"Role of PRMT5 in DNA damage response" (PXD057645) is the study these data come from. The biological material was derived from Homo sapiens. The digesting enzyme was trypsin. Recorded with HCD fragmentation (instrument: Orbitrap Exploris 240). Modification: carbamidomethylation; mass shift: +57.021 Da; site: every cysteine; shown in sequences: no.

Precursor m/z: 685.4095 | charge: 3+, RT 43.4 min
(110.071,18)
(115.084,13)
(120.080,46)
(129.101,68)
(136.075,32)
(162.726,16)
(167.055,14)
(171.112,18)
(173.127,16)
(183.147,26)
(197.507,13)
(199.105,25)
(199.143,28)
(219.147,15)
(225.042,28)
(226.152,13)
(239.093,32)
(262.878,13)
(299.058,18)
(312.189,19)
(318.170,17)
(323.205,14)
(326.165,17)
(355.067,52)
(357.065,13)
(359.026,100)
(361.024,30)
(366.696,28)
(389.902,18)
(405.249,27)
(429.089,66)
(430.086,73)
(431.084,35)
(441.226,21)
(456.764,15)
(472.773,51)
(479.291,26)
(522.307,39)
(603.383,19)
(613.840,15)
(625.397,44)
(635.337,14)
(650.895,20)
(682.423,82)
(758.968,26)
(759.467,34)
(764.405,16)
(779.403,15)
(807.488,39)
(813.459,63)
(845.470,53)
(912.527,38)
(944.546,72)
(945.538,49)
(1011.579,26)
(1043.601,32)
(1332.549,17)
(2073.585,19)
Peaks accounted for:
m/z 625.397: y6
m/z 682.423: y7
m/z 813.459: y8
m/z 912.527: y9
m/z 456.764: y9++
m/z 1011.579: y10
m/z 758.968: y15++
m/z 807.488: y16++
m/z 199.105: b2
m/z 312.189: b3
m/z 441.226: b4
m/z 635.337: b6
m/z 845.470: b8
m/z 944.546: b9
m/z 1043.601: b10
m/z 129.101: y1-H2O
m/z 945.538: b19-H2O++
m/z 171.112: a2
m/z 323.205: int PPK
m/z 405.249: int PPPI
m/z 479.291: int PPKVG
m/z 603.383: int PPPIVV
m/z 759.467: y15++ 13C
Best candidate: TPLEPPPIVVVVMGPPKVGK
Posterior probability: 85%
Close rivals: PTLEPPPIVVVVMGPPKVGK, 15%
The peaks leave doubt about the order of one residue pair.
Modified residues: none
Monoisotopic mass: 2053.2010 Da
Intensity explained: 46%
Protein: Ribosome biogenesis protein BMS1 homolog (BMS1, Q14692)
Residues: 76-95
Protein's organism: Homo sapiens
Precursor neutral mass: 2053.207 Da
Residues whose order the peaks leave open: T1-P2, P7-I8, P15-K20